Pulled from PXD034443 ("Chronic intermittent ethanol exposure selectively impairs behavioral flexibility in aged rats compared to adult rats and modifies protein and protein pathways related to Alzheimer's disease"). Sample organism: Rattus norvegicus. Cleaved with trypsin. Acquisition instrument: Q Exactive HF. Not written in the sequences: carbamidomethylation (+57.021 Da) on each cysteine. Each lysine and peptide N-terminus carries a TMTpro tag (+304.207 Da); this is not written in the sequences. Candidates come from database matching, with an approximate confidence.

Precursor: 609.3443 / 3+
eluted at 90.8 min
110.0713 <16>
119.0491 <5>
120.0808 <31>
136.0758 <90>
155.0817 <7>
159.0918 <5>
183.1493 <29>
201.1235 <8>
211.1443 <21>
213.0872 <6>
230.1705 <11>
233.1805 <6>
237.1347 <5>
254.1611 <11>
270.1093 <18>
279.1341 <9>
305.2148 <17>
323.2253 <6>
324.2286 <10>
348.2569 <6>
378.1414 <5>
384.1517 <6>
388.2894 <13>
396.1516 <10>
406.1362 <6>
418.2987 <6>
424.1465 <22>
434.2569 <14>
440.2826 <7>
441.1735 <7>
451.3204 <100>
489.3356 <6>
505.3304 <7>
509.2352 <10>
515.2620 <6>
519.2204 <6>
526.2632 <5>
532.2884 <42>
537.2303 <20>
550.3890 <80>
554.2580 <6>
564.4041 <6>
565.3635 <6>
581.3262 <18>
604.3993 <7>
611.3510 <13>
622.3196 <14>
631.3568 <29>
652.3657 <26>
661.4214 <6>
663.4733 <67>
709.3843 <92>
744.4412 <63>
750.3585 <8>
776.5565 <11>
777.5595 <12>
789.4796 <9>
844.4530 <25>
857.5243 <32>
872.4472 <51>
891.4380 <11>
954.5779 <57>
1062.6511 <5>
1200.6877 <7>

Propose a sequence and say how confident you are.
EFAGYPLLVPRPY (prob. 0.99)

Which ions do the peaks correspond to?
120.0808 -> F immonium, 136.0758 -> Y immonium, 183.1493 -> int(PL-CO), 211.1443 -> int(PL), 254.1611 -> int(PR), 279.1341 -> y2, 305.2148 -> intact tag, 324.2286 -> int(PLL), 434.2569 -> b1, 515.2620 -> y4-NH3, 532.2884 -> y4, 581.3262 -> b2, 631.3568 -> y5, 652.3657 -> b3, 709.3843 -> b4, 744.4412 -> y6, 844.4530 -> a5, 857.5243 -> y7, 872.4472 -> b5, 954.5779 -> y8